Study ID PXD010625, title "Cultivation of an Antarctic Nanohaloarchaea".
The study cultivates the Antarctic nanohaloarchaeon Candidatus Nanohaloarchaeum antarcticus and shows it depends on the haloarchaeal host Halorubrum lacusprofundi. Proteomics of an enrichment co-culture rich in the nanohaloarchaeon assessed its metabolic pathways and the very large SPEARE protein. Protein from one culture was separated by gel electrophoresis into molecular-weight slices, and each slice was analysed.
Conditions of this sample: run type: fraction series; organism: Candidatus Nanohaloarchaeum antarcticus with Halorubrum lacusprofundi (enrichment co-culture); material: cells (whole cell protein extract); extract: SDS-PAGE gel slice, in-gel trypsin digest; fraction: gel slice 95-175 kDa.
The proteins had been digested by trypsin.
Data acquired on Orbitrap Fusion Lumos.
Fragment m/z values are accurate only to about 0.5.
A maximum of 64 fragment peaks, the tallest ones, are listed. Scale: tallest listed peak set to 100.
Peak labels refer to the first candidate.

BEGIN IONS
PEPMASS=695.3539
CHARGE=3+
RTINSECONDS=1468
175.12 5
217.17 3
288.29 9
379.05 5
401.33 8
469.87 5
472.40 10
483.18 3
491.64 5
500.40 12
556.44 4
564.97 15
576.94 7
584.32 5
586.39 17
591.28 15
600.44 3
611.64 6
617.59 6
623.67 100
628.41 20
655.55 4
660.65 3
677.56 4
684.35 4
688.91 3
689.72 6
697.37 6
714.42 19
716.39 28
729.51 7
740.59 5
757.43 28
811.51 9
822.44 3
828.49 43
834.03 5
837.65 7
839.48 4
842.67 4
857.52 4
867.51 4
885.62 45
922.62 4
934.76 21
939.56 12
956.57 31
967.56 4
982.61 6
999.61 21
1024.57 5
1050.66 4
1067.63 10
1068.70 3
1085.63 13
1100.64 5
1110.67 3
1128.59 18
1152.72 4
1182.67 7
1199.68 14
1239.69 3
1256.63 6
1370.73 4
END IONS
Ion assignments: y1 175.12; y2 288.29; y3 401.33; y4 472.40; y5 586.39; y6 714.42; y7 828.49; y8 956.57; y9 1085.63; y10 1199.68; b5 628.41; b6 757.43; b7 885.62; b8 999.61; b9 1128.59; b9^2+ 564.97; b10 1256.63; b11 1370.73; b14^2+ 842.67; y7-NH3 811.51; y8-NH3 939.56; y9-H2O 1067.63; y10-NH3 1182.67; y10-H2O^2+ 591.28; b7-H2O 867.51; b9-H2O 1110.67; a7 857.52; b4 or b8^2+ 500.40; y9-H2O iso1 1068.70
Suggested sequence: LRETQEQNEQNQNAILR
Probability correct: 99%
Modified residues: none; Formula: C84H142N30O32; Calculated monoisotopic mass: 2083.0406 Da; Error: -0.4 ppm; Explained intensity: 58%; Bond coverage: 12 of 16; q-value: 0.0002; Precursor neutral mass: 2083.040 Da; Order taken from the database: L1-Q5